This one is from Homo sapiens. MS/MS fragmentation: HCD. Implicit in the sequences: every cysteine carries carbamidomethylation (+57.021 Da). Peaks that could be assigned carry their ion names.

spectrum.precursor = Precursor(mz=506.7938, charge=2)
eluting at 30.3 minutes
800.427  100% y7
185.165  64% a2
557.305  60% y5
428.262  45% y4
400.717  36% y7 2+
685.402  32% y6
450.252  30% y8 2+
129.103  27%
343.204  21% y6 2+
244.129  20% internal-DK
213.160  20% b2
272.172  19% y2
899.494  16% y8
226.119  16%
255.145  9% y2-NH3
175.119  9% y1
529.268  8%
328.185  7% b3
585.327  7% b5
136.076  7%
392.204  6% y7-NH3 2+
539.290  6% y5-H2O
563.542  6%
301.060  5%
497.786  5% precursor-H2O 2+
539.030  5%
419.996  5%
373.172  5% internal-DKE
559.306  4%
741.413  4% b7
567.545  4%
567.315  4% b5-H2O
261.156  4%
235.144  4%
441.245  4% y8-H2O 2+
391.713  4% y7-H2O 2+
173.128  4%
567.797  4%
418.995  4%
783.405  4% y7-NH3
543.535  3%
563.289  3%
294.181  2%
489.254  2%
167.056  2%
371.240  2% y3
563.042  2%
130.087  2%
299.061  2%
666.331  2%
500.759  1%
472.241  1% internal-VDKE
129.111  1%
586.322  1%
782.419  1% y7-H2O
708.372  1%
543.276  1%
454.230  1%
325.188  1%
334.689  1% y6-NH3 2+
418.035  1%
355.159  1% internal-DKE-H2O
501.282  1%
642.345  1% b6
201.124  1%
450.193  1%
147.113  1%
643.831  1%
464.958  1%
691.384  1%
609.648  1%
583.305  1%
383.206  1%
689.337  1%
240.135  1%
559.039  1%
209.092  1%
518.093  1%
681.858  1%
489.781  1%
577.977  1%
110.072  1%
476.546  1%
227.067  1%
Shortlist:
1. IVDKEGVPR	99%
Mods: none | Backbone bonds with an ion: 8 of 8 | Order taken from the database: none